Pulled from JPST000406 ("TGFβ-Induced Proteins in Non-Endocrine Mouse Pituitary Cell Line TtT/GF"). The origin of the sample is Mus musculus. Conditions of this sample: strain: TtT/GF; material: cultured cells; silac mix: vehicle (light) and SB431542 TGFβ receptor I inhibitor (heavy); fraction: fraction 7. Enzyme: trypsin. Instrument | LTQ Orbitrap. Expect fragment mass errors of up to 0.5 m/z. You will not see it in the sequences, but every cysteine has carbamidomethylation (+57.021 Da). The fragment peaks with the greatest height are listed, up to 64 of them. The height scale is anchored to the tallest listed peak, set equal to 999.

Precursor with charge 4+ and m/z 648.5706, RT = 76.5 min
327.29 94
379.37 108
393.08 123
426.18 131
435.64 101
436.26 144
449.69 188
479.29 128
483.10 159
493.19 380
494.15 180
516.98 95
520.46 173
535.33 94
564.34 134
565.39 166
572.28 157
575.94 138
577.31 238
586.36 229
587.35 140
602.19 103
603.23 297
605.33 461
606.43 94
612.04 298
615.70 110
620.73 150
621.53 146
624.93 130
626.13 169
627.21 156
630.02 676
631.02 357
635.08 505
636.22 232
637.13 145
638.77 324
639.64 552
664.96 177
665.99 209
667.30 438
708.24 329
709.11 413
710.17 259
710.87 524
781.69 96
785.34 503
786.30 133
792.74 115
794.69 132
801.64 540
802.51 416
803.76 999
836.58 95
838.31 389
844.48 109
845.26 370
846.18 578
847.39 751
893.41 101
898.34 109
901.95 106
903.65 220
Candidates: {"AHDGGIYAISWSPDSTHLLSASGDK[+6.0201]": "90%"}
Theoretical neutral mass: 2590.2395 Da | Matched intensity: 31% | Bond coverage: 6 of 24 | Protein's organism: Mus musculus | Residues the ladder does not order: A1-A8, P13-S20, A21-K25
Ion assignments: 483.10 y5, 667.30 y13 2+, 710.87 y14 2+, 803.76 y15 2+, 847.39 y16 2+, 785.34 b8, 449.69 b9 2+, 493.19 b10 2+, 586.36 b11 2+, 630.02 b12 2+, 898.34 b9 or b17 2+, 786.30 b8 iso1